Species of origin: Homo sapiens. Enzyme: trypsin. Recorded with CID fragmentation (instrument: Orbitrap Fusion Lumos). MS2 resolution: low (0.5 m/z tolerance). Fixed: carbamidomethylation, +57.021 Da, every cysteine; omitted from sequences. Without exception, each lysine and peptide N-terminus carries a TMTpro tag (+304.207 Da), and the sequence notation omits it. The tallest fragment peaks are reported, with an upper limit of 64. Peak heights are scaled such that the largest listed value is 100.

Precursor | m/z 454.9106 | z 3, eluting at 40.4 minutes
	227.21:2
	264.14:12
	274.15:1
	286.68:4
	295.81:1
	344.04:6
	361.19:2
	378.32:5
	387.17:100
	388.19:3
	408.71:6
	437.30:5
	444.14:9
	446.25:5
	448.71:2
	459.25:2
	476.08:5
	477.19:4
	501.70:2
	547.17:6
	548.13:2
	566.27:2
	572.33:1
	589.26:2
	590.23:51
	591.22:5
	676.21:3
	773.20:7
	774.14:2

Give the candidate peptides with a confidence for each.
ATLPEADGER (confidence 99%)

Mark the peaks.
ion	m/z
y7 2+	387.17
b5 2+	408.71
b6 2+ or y8 2+	444.14
y4	476.08
y5	547.17
y5 isotope	548.13
b3	590.23
b3 isotope	591.22
y6	676.21
y7	773.20
y7 isotope	774.14

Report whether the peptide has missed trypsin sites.
Missed sites: 0.

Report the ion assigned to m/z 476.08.
m/z 476.08 is due to y4, that is, the last 4 residues (DGER), charge 1+.

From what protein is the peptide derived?
Alpha-actinin-2 (ACTN2, P35609), residues 563 to 572.